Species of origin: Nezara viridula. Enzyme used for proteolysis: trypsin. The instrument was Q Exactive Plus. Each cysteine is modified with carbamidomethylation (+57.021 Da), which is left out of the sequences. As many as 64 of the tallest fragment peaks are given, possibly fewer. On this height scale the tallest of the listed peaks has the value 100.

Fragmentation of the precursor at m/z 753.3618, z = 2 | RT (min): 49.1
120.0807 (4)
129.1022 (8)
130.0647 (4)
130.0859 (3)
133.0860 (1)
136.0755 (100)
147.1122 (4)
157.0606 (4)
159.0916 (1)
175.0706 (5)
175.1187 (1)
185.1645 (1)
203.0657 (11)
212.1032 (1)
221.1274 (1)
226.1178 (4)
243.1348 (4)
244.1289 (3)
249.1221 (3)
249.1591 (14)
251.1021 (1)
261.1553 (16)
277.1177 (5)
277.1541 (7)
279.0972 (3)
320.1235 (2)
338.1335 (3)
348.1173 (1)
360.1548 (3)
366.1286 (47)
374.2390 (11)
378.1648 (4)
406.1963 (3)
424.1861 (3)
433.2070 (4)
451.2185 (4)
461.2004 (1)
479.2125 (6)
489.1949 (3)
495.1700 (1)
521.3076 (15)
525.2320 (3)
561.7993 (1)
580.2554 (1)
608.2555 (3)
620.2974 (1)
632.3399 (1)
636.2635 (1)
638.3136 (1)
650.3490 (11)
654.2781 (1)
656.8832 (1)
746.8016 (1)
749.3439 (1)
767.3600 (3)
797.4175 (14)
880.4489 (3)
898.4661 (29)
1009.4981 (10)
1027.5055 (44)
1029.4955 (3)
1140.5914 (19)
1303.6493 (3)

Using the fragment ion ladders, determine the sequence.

A precursor at m/z 753.3618 with charge 2+ means a neutral mass of 1504.709 Da.

From a start of water plus a proton (19.018), the y ions read from the C-terminal end:
y1 147.1122: +128.0944 = K
y2 261.1553: +114.0431 = N
y3 374.2390: +113.0837 = L/I
y4 521.3076: +147.0686 = F
y5 650.3490: +129.0414 = E
y6 797.4175: +147.0685 = F
y7 898.4661: +101.0486 = T
y8 1027.5055: +129.0394 = E
y9 1140.5914: +113.0859 = L/I
y10 1303.6493: +163.0579 = Y
Going from the last y ion to the whole peptide (MH+): 202.07 = a gap that fits A + M, or D + S (order open)

With a proton (1.007) as the starting point, the b ladder from the N-terminus reads:
b2 203.0657: +202.0584 = a gap that fits A + M, or D + S (order open)
b3 366.1286: +163.0629 = Y
b4 479.2125: +113.0839 = L/I
b5 608.2555: +129.0430 = E

Together the steps give [202.0584 Da]YLETFEFLNK, with each open stretch written as its mass. Mass does not tell L from I, so L stands for either.

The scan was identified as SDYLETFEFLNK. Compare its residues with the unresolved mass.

The gap of 202.0584 is SD, calculated 202.059.
The whole peptide comes to 1504.709 Da, against 1504.709 measured.

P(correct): 99%
Ions assigned: [(120.0807, "F immonium"), (129.1022, "y1-H2O"), (130.0859, "y1-NH3"), (136.0755, "Y immonium"), (147.1122, "y1"), (175.0706, "a2"), (203.0657, "b2"), (221.1274, "TF-CO internal"), (243.1348, "LE internal"), (244.1289, "y2-NH3"), (249.1221, "TF internal"), (249.1591, "YL-CO internal"), (251.1021, "DY-CO internal"), (261.1553, "y2"), (277.1177, "FE internal"), (277.1541, "YL internal"), (279.0972, "DY internal"), (338.1335, "a3"), (348.1173, "b3-H2O"), (360.1548, "ETF-H2O internal"), (366.1286, "b3"), (374.2390, "y3"), (378.1648, "ETF internal"), (406.1963, "YLE internal"), (424.1861, "FEF internal"), (451.2185, "a4"), (461.2004, "b4-H2O"), (479.2125, "b4"), (521.3076, "y4"), (525.2320, "TFEF internal"), (561.7993, "y9-H2O(2+)"), (608.2555, "b5"), (632.3399, "y5-H2O"), (650.3490, "y5"), (797.4175, "y6"), (880.4489, "y7-H2O"), (898.4661, "y7"), (1009.4981, "y8-H2O"), (1027.5055, "y8"), (1140.5914, "y9"), (1303.6493, "y10")]